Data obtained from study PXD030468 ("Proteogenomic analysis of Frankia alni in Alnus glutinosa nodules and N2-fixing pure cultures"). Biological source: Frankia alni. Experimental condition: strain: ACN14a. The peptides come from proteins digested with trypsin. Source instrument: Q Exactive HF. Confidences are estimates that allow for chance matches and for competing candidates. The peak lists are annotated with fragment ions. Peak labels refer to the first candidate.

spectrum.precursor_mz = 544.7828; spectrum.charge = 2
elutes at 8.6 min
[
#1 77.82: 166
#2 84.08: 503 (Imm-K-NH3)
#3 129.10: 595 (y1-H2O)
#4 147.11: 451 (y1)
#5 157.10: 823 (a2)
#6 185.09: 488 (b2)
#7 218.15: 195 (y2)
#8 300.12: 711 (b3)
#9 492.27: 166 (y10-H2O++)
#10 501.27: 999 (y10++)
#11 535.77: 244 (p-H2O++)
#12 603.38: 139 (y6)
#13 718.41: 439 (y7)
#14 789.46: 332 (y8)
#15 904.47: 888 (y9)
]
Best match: SPDADASKVAK, 99%
PTMs: none; Chemical formula: C45H77N13O18; Precursor mass error: +0.1 ppm; Explained intensity: 98%; Bonds covered: 7 of 10; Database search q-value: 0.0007; Source protein: Nitrogenase molybdenum-iron protein beta chain (nifK, Q0RAV6)